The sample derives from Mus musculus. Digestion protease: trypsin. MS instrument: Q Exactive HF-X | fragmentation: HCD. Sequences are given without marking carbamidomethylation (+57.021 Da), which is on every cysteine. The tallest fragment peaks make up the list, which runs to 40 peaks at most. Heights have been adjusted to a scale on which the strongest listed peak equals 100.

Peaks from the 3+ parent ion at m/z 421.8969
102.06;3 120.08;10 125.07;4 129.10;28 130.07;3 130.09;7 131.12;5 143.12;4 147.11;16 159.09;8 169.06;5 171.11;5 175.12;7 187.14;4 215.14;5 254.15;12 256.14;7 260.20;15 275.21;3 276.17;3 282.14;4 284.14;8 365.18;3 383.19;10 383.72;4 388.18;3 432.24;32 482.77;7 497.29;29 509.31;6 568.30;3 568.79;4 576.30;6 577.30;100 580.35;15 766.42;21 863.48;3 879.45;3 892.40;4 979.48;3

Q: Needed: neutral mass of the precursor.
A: 1262.669 Da, found by subtracting 1.00728 from the m/z and multiplying the difference by 3.

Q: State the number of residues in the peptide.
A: Residues: 11.

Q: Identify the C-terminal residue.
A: It is lysine (K).

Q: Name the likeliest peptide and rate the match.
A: {"EGITPWASFKK": "99%"}

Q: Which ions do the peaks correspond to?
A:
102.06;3 [a1] 120.08;10 [F immonium] 125.07;4 [unassigned] 129.10;28 [y1-H2O] 130.07;3 [unassigned] 130.09;7 [y1-NH3] 131.12;5 [unassigned] 143.12;4 [unassigned] 147.11;16 [y1] 159.09;8 [W immonium] 169.06;5 [b2-H2O] 171.11;5 [unassigned] 175.12;7 [unassigned] 187.14;4 [unassigned] 215.14;5 [unassigned] 254.15;12 [unassigned] 256.14;7 [unassigned] 260.20;15 [unassigned] 275.21;3 [y2] 276.17;3 [unassigned] 282.14;4 [b3-H2O] 284.14;8 [unassigned] 365.18;3 [unassigned] 383.19;10 [b4-H2O] 383.72;4 [y6²⁺] 388.18;3 [unassigned] 432.24;32 [y7²⁺] 482.77;7 [y8²⁺] 497.29;29 [unassigned] 509.31;6 [y4] 568.30;3 [unassigned] 568.79;4 [unassigned] 576.30;6 [unassigned] 577.30;100 [unassigned] 580.35;15 [y5] 766.42;21 [y6] 863.48;3 [y7] 879.45;3 [unassigned] 892.40;4 [unassigned] 979.48;3 [unassigned]